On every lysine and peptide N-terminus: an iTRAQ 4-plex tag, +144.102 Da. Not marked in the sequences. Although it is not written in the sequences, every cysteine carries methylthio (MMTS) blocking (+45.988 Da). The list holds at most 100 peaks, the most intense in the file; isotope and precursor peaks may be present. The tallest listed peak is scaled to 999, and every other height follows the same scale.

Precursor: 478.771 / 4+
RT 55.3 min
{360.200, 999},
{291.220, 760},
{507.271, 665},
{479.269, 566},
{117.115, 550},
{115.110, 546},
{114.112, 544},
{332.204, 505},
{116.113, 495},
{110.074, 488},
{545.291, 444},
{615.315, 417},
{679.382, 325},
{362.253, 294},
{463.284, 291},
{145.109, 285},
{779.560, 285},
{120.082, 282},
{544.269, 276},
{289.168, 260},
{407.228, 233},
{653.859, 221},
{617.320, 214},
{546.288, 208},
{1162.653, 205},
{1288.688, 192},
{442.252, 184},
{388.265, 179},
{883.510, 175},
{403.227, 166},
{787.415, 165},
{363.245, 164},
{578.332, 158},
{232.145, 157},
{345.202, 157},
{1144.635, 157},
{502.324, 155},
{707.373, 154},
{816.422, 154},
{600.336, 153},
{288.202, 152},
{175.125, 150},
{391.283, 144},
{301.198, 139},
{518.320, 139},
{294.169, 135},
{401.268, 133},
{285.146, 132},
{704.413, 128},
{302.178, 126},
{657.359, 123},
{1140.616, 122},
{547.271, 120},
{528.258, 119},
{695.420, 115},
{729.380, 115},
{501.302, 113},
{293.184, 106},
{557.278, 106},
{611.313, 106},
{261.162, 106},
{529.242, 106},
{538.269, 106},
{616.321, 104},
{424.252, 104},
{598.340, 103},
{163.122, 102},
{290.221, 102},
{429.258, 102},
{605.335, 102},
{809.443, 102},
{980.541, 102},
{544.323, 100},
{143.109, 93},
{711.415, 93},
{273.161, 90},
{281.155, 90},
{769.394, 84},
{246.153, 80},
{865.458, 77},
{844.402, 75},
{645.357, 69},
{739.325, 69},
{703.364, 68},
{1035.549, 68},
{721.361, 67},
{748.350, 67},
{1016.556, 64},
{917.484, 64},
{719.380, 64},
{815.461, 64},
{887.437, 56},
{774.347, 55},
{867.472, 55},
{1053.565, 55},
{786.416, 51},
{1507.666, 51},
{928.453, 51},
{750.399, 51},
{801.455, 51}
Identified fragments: {"291.220": "y(1)", "362.253": "y(2)", "786.416": "y(6)", "605.335": "y(10)^2+", "653.859": "y(11)^2+", "232.145": "b(1)", "289.168": "b(2)", "360.200": "b(3)", "507.271": "b(4)", "769.394": "y(6)-NH3", "865.458": "y(7)-H2O", "645.357": "y(11)-NH3^2+", "332.204": "a(3)", "110.074": "immonium H", "120.082": "immonium F", "145.109": "cleaved tag", "114.112": "reporter", "115.110": "reporter", "116.113": "reporter", "117.115": "reporter"}
Candidate: SGAFVPGIRPGEHTAK
How sure: 0.99
Molecular formula: C80[13C]6H138N24[15N]2O23
Calculated monoisotopic mass: 1911.0570 Da
Matched intensity: 40%
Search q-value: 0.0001
Residues whose order the peaks leave open: G7-P10, G11-T14

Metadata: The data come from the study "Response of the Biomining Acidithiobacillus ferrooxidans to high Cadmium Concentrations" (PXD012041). The sample material stems from Acidithiobacillus ferrooxidans ATCC 53993. Conditions of this sample: strain: ATCC 53993; material: cells; itraq mix: control (114), adapted to 100 mM CdSO4 (115), 60 min shock in 75 mM CdSO4 (116). Proteins were subjected to digestion with trypsin. Instrument = TripleTOF 5600.